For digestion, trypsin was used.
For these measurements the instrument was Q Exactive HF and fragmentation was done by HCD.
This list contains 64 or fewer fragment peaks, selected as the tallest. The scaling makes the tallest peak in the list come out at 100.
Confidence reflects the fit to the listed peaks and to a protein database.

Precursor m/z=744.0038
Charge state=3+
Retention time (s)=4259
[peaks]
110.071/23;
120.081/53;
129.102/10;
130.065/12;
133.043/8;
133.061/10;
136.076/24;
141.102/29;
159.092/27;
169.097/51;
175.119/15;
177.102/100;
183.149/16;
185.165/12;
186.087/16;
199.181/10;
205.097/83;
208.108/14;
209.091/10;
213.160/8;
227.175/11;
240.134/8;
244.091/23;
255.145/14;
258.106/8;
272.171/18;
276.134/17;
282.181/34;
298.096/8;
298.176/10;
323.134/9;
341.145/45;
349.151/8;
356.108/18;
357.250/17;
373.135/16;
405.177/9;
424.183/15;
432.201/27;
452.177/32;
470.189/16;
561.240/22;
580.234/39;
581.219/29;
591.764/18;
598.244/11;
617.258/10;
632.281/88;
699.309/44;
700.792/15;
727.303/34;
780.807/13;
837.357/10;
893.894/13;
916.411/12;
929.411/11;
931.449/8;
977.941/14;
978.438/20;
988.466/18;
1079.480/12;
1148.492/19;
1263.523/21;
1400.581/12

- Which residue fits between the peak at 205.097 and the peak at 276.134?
  The interval measures 71.037 and matches alanine (A), residue mass 71.037.

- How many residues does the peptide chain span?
  19 residues long.

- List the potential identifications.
  GFAPALLC(+57.02)HDC(+57.02)GWIAEC(+57.02)PR (prob. 0.99)

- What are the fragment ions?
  {"a2": 177.102, "y5": 632.281, "b2": 205.097, "imm(F)": 120.081, "int. AP": 169.097, "int. PAL": 282.181, "int. AP-CO": 141.102, "y3": 432.201, "imm(W)": 159.092, "imm(H)": 110.071, "y4": 561.240, "y10": 1263.523, "y16 2+ M+1": 978.438, "y9": 1148.492, "y8": 988.466, "y2": 272.171, "b3": 276.134, "y11 2+": 700.792, "y1": 175.119, "y16 2+": 977.941, "y2-NH3": 255.145, "y12 2+": 780.807, "y14 2+": 893.894, "y11": 1400.581, "y15 2+": 929.411, "int. LL": 227.175, "int. LL-CO": 199.181, "y13 2+": 837.357, "imm(C(cam))": 133.043, "int. C(+57.02)H": 298.096, "y7": 931.449, "int. APA": 240.134}

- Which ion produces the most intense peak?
  At m/z 177.102 the ion is a2, which denotes the first 2 residues (GF), charge 1+, minus CO.

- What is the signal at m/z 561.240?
  The peak at m/z 561.240 belongs to y4, i.e. the last 4 residues (ECPR), charge 1+.